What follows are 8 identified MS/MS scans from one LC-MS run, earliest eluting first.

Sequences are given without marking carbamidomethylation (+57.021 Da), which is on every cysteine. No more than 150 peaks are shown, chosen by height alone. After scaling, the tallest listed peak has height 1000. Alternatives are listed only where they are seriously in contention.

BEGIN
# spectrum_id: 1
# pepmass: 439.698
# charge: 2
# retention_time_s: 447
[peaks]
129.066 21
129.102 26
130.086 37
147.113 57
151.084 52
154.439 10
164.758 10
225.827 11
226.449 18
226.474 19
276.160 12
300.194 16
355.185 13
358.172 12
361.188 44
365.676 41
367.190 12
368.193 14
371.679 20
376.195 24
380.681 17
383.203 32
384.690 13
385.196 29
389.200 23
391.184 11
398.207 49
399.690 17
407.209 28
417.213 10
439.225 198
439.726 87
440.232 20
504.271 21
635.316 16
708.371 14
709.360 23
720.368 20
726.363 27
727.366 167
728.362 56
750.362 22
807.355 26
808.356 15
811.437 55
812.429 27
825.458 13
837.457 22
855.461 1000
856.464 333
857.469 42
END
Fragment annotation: y1 147.113, y1-NH3 130.086, y1-H2O 129.102, y7 807.355, y4 504.271, b2 129.066, y5 635.316, y7 M+1 808.356, y2 276.160, y3 391.184
Sequences that fit:
- AGDMIDEK [0.90]
Intensity explained: 8% | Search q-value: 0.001

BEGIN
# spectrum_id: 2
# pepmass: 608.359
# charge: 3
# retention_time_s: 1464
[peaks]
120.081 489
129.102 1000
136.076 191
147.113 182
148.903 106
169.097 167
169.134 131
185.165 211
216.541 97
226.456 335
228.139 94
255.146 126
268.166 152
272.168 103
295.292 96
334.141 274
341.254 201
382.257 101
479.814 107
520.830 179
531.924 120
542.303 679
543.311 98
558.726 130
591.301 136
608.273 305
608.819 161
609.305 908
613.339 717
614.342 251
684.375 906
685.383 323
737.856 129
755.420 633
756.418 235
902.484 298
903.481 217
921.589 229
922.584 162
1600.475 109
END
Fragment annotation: y7 684.375, y6 613.339, y5 542.303, y8 755.420, Imm-F 120.081, y7 M+1 685.383, y9 902.484, y6 M+1 614.342, y8 M+1 756.418, b9 921.589, y9 M+1 903.481, b3 341.254, PVA internal 268.166, y2-NH3 255.146, y2 272.168, y5 M+1 543.311
Sequences that fit:
- KVIKPVAGQFAAAGVNPR [0.90]
Intensity explained: 51% | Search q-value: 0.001

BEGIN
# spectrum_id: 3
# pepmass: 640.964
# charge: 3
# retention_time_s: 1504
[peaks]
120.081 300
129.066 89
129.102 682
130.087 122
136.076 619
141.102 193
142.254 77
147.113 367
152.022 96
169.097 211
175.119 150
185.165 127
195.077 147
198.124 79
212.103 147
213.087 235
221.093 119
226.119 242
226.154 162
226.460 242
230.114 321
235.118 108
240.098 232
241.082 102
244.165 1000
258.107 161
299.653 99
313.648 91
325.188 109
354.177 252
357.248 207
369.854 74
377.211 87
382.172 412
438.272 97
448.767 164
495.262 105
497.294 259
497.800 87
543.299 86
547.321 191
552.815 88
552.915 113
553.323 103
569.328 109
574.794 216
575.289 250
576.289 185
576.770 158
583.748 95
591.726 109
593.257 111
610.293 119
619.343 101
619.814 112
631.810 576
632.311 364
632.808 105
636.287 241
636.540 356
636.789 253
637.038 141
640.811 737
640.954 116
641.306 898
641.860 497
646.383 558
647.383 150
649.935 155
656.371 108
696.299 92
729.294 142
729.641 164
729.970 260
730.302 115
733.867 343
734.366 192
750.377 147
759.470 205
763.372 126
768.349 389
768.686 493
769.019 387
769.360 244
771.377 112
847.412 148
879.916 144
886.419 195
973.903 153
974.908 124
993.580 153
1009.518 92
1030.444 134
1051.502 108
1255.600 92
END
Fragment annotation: Imm-Y 136.076, y6 646.383, y13²⁺ 733.867, y9²⁺ 497.294, y7 759.470, y13²⁺ M+1 734.366, y5 547.321, y8²⁺ 448.767, y9 993.580, y1 175.119, y6 M+1 647.383, b2 221.093, y11²⁺ 619.343, y10-H2O²⁺ 552.815, y9²⁺ M+1 497.800, y3 377.211
Sequences that fit:
- YGSM[+15.9949]NDDEPHIVVATTR [0.99]
Intensity explained: 17% | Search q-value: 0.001

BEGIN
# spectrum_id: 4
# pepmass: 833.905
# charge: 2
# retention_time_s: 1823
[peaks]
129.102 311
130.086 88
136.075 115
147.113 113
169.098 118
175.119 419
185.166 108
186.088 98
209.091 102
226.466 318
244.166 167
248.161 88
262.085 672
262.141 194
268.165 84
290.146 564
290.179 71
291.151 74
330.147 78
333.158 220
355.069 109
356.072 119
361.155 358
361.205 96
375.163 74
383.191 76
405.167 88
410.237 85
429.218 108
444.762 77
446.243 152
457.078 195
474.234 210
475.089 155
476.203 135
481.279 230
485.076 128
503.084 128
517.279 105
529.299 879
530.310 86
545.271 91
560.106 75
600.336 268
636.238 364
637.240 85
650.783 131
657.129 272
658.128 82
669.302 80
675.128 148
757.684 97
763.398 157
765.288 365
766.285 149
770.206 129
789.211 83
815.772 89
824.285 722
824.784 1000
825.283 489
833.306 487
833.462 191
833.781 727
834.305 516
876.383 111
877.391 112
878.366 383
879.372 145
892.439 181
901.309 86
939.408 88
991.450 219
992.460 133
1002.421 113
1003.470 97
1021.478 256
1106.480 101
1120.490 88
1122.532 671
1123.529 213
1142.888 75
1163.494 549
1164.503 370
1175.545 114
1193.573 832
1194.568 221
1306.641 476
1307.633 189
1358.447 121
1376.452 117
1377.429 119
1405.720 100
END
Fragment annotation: y5 529.299, y11 1193.573, b3 262.085, y10 1122.532, y12 1306.641, b4 361.155, y1-H2O 129.102, y6 600.336, y9 1021.478, b6-CH4SO 481.279, y11 M+1 1194.568, a4 333.158, y10 M+1 1123.529, b5 474.234, y2 262.141, y8 892.439, y7 763.398, a5 446.243, Imm-Y 136.075, y11-H2O 1175.545, y1 147.113, a6 517.279, y13 1405.720, y9-H2O 1003.470, y3 361.205, b6 545.271, y1-NH3 130.086, b11-H2O 1120.490, b5-CH4SO 410.237, PAV internal 268.165, PAVD internal 383.191
Sequences that fit:
- GGM[+15.9949]VLATEEYAPAVDK [0.99]
Intensity explained: 38% | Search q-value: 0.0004

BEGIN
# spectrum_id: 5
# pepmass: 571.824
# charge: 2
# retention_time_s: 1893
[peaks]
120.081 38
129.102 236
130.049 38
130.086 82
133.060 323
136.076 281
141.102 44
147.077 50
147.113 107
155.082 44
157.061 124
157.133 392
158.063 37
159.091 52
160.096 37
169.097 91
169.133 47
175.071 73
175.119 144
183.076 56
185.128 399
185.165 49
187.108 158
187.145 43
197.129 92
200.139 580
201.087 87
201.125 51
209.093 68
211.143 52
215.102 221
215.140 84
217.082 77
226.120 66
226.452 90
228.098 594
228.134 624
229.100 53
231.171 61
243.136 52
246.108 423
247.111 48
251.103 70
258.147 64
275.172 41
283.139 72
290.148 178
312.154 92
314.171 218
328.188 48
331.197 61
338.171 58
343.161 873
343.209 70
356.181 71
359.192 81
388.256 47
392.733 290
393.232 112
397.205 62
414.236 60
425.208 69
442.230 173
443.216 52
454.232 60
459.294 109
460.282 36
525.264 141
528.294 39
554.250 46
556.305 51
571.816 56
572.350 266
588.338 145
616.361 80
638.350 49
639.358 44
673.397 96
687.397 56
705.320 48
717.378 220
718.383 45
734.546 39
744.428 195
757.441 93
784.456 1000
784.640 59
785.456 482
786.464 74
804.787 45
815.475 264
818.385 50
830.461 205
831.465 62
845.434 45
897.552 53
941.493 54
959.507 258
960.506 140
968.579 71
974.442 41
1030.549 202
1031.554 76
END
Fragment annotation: y8 784.456, AGV internal 228.134, b3-H2O 228.098, y8 M+1 785.456, b3 246.108, y8²⁺ 392.733, y1-H2O 129.102, PAGVEA internal 525.264, b2-H2O 157.061, y8²⁺ M+1 393.232, y1 147.113, y1-NH3 130.086, b4 359.192, y6 616.361, y8 M+2 786.464, b2 175.071, y10 968.579, PAG internal 226.120, a4 331.197, PAGVE internal 454.232, y7 687.397, b3-H2O M+1 229.100, y9 897.552, a2 147.077, b3 M+1 247.111, b2-H2O M+1 158.063, y4 460.282
Sequences that fit:
- SSALPAGVEALK [0.99]
Intensity explained: 36% | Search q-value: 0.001
Apparently also in the isolation window: LAELEEALQK, charge 2, m/z 572.31; its peaks: b2 185.128, y2 275.172, b3 314.171, y3 388.256, y4 459.294, y5 588.338, y6 717.378, y7 830.461, y8 959.507

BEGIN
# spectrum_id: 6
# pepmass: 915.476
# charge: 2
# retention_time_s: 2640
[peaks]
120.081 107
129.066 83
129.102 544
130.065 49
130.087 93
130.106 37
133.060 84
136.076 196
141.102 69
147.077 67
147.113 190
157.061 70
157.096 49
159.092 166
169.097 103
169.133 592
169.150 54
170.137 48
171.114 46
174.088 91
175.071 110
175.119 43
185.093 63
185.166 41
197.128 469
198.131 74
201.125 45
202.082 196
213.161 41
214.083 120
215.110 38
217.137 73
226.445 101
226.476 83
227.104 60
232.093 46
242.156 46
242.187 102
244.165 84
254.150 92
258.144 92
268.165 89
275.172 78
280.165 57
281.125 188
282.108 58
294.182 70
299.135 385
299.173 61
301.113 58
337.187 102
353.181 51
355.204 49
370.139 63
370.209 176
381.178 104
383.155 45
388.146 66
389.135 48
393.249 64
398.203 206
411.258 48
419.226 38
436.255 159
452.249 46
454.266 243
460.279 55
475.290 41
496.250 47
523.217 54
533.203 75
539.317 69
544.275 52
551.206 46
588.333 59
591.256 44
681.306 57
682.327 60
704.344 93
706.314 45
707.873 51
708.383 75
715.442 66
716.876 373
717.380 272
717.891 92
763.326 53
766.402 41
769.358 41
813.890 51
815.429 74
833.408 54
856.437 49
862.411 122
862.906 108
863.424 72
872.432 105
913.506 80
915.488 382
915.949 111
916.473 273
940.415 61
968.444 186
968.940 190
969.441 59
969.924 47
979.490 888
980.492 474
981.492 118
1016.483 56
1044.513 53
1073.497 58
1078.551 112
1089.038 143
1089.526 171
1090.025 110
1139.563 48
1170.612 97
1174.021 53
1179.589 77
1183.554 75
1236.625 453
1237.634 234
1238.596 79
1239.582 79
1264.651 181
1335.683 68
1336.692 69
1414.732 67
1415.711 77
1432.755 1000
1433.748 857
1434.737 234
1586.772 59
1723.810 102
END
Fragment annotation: y13 1432.755, y8 979.490, y13 M+1 1433.748, y1-H2O 129.102, y8 M+1 980.492, y11 1236.625, b3 299.135, y13²⁺ 716.876, y13²⁺ M+1 717.380, PVGTV internal 454.266, y11 M+1 1237.634, b4 398.203, b2 202.082, Imm-Y 136.076, y1 147.113, b3-H2O 281.125, a4 370.209, y8 M+2 981.492, y9 1078.551, b4-NH3 381.178, PMYQAL internal 704.344, y1-NH3 130.087, PVG internal 254.150, y2-H2O 258.144, a2 174.088, y13-NH3 1415.711, y10 1179.589, PVP internal 294.182, y12 M+1 1336.692, y12 1335.683, y13-H2O 1414.732, PVPV internal 393.249, y5 588.333, b3-NH3 282.108, y4 460.279, y13-H2O²⁺ 707.873, PMYQA internal 591.256, y14²⁺ 766.402, y1-H2O M+1 130.106
Sequences that fit:
- NSPVPVGTVPMYQALEK [0.99]
Intensity explained: 49% | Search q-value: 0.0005

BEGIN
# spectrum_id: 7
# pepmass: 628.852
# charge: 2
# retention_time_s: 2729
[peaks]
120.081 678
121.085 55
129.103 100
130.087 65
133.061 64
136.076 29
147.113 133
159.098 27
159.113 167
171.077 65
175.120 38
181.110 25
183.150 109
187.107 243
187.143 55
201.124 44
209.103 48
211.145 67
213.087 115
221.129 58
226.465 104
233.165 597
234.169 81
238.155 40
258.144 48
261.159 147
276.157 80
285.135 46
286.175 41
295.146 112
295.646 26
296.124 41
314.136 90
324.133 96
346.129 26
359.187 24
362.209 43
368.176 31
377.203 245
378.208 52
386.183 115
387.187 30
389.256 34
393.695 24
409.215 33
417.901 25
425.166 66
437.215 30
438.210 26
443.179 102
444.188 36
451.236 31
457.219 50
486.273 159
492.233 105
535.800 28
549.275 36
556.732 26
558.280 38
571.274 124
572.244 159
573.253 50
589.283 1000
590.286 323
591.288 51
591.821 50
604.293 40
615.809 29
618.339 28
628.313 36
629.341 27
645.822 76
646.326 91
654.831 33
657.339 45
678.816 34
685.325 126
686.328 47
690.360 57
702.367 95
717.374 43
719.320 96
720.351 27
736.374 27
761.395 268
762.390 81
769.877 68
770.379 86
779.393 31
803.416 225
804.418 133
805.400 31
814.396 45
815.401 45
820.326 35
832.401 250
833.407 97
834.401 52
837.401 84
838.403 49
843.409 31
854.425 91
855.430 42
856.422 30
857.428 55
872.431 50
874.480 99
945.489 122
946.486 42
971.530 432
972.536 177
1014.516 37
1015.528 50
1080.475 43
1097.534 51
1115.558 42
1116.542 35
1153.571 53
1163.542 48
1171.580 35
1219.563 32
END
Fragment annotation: y8 971.530, y6 761.395, b2 187.107, y8 M+1 972.536, a2 159.113, y8²⁺ 486.273, y7 874.480, y5 690.360, b3 286.175, y1 175.120, y3 389.256, y9²⁺ 535.800
Sequences that fit:
- SVVPIAWDTLR [0.99]
Intensity explained: 16% | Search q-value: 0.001

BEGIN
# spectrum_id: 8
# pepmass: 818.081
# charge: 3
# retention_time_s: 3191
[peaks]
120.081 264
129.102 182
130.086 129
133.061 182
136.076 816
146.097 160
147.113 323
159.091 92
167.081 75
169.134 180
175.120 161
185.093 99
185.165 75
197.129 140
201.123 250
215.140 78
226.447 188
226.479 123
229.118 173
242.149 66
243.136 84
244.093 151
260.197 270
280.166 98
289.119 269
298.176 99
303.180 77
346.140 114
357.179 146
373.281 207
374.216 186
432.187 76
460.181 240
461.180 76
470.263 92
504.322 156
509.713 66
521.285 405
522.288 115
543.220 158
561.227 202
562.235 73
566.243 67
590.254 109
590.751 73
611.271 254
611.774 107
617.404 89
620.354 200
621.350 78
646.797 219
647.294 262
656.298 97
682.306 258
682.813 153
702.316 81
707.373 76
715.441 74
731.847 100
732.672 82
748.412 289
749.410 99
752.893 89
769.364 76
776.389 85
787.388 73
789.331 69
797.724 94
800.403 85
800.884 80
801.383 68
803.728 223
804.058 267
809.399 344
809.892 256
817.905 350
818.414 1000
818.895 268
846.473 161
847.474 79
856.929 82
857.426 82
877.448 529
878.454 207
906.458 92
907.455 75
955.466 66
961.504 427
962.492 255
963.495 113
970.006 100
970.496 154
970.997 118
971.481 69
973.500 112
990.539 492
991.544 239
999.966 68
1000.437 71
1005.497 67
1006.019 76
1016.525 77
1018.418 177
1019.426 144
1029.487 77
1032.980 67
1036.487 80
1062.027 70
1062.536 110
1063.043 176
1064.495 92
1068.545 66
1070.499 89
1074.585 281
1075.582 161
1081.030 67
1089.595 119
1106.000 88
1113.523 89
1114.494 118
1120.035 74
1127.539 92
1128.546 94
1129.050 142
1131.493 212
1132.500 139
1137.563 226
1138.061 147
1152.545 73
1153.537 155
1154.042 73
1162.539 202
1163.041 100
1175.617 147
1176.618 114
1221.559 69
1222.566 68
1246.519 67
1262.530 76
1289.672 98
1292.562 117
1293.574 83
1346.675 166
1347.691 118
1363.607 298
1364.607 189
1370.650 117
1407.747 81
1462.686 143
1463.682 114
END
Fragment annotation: y7 877.448, y8 990.539, y4 521.285, b13 1363.607, y6 748.412, Imm-F 120.081, b12²⁺ M+1 647.294, b13²⁺ 682.306, b11²⁺ 611.271, y8 M+1 991.544, b12²⁺ 646.797, y7 M+1 878.454, y5 620.354, b13 M+1 1364.607, y3 374.216, y1 175.120, b13²⁺ M+1 682.813, b2 244.093, b3 357.179, b14 1462.686, y9 1089.595, b12 1292.562, y4 M+1 522.288, b14 M+1 1463.682, y8-NH3 973.500, b11²⁺ M+1 611.774, b14²⁺ 731.847, y6 M+1 749.410, b4 470.263, y14²⁺ 752.893, b12 M+1 1293.574, y2 303.180, b11 1221.559, b11 M+1 1222.566, AAV internal 242.149
Sequences that fit:
- DQILPHEDSDAAAVLEQVFAQR [0.90]
Intensity explained: 28% | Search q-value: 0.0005

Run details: Enzyme used for proteolysis: trypsin. Which instrument and fragmentation? orbitrap and HCD.